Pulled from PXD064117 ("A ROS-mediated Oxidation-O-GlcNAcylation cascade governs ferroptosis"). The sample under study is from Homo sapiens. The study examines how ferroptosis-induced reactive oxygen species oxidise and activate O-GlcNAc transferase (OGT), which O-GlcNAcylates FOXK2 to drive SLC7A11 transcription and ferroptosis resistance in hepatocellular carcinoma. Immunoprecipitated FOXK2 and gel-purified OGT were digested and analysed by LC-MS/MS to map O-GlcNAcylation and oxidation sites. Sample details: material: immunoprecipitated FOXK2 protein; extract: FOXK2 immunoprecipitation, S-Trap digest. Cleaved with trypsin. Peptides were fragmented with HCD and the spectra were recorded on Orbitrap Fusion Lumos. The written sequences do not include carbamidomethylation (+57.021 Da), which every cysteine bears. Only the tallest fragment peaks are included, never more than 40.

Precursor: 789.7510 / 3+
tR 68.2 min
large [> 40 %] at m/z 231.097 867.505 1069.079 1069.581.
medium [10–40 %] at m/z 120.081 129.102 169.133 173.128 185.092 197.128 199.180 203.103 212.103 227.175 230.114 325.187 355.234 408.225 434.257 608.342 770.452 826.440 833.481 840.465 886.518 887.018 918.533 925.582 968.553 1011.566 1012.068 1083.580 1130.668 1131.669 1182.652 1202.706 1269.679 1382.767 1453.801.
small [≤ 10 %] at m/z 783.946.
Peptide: TEDGEGIVIALSVDTPPAAVREK [almost certain]
Modified residues: none
Elemental formula: C102H171N27O37
Error: -0.7 ppm
Cleavages seen: 13 of 22
Organism: Homo sapiens
Observed mass: 2366.231 Da
Order not fixed by the main ion series: T1-E2, G4-E5, G6-I7, P17-K23
Ion assignments:
129.102 y1-H2O
203.103 a2
231.097 b2
434.257 y8²⁺
770.452 y7
783.946 y15²⁺
833.481 y16²⁺
867.505 y8
918.533 y18²⁺
968.553 y9
1011.566 y20²⁺
1012.068 y20²⁺ isotope
1069.079 y21²⁺
1069.581 y21²⁺ isotope
1083.580 y10
1182.652 y11
1269.679 y12
1382.767 y13
1453.801 y14